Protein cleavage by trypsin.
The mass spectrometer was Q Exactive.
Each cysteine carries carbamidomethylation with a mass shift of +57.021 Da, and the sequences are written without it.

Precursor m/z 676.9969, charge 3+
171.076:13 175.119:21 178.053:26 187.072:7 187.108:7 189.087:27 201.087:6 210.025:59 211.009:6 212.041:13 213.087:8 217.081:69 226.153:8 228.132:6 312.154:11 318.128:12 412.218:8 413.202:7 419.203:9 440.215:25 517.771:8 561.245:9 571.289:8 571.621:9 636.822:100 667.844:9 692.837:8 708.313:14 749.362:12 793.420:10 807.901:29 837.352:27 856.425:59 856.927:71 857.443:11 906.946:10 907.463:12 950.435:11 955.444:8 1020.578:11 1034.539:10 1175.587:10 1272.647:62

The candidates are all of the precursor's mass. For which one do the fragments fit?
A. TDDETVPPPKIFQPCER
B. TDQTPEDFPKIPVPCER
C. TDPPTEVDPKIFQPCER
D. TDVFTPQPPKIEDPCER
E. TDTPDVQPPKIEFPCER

Candidate E. b and y ions matched in the spectrum: 4 for A, 4 for B, 4 for C, 4 for D and 13 for E.

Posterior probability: 99%
Matched peaks:
mz,ion
636.822,y10²⁺
856.927,y14²⁺ M+1
217.081,b2
1272.647,y10
856.425,y14²⁺
807.901,y13²⁺
189.087,a2
837.352,y6
440.215,int(PDVQ)
175.119,y1
708.313,y5
318.128,b3
950.435,y7
312.154,int(PDV)
1175.587,y9
906.946,y15²⁺
571.621,y14³⁺ M+1
561.245,y4
955.444,y16-H2O²⁺
213.087,int(PD)
226.153,int(PK)
571.289,y14³⁺
413.202,int(TPDV)
228.132,int(VQ)